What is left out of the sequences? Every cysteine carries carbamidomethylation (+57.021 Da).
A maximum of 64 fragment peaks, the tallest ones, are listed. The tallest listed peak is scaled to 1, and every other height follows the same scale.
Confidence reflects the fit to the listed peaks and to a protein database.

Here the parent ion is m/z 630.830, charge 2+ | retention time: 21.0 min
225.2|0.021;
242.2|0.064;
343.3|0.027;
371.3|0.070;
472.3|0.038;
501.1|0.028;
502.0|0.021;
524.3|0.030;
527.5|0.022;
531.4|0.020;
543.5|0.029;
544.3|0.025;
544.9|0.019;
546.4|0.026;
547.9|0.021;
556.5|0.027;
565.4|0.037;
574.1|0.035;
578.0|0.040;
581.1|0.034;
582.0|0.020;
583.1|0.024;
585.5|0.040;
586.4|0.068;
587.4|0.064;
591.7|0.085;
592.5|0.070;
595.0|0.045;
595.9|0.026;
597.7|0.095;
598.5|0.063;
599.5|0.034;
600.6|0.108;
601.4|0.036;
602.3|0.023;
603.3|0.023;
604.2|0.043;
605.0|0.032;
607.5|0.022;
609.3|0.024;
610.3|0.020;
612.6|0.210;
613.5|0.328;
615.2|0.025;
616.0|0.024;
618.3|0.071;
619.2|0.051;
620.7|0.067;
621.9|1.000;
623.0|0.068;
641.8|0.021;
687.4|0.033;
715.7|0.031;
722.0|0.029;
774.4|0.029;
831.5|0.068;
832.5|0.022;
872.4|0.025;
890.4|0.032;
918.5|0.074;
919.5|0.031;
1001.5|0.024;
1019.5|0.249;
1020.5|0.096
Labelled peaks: y3 +PVR at 371.3 | y4 +T at 472.3 | y5 +N at 586.4 | y6 +T at 687.4 | y7 +S at 774.4 | y8 +G at 831.5 | y9 +S at 918.5 | y10 +T at 1019.5 | b2 +LQ at 242.2 | b3 +T at 343.3 | b9 at 890.4 | y10-H2O at 1001.5 | b2-NH3 at 225.2 | b9-H2O at 872.4 | parent-H2O++ at 621.9 | y8 13C at 832.5 | y9 13C at 919.5 | y10 13C at 1020.5
Top candidate: LQTSGSTNTPVR
Reliability: 0.99
Alternatives: nothing close
Theoretical neutral mass: 1259.6470 Da
Intensity explained: 47%
Bonds covered: 8 of 11
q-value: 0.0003
Observed mass: 1259.645 Da

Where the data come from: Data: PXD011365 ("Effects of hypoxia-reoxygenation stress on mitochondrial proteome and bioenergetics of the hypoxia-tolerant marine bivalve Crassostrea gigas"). The biological source of the sample is Magallana gigas. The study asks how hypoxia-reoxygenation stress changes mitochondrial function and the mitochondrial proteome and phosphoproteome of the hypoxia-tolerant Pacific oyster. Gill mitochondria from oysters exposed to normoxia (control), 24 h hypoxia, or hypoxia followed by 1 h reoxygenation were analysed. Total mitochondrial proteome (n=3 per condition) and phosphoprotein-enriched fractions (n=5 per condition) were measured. Sample details: material: gill mitochondria; extract: phosphoprotein-enriched mitochondrial proteins. Digestion: trypsin. For these spectra the fragmentation method was CID. Fragment tolerance: 0.5 m/z.